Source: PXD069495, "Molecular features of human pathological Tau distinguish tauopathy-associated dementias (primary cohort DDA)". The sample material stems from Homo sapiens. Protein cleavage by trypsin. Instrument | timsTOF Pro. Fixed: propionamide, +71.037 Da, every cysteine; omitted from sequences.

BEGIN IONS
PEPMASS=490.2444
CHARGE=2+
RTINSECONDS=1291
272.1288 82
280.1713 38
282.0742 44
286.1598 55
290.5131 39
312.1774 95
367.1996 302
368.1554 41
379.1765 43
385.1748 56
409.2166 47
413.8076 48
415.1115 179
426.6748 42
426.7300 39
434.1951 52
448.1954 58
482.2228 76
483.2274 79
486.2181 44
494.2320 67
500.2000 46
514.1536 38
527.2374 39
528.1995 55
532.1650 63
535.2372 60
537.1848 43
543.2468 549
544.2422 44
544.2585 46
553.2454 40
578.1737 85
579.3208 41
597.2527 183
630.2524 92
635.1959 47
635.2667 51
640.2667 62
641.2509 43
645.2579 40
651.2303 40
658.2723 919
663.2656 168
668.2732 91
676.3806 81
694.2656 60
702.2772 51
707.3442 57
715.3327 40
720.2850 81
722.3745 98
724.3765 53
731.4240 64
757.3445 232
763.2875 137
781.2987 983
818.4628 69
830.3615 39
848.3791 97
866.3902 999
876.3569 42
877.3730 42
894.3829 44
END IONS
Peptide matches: {"ILS(-h2o)SDDYGK": 0.45, "ILSS(-h2o)DDYGK": 0.40}
Positional isomers that this scan does not fully resolve.
Organism: Homo sapiens
Neutral mass: 978.474 Da
Peak identities, assuming the first:
m/z 367.1996: y3
m/z 368.1554: y7-H2O^2+
m/z 385.1748: LS(-h2o)SD internal
m/z 482.2228: y4
m/z 597.2527: y5
m/z 848.3791: y8-H2O
m/z 866.3902: y8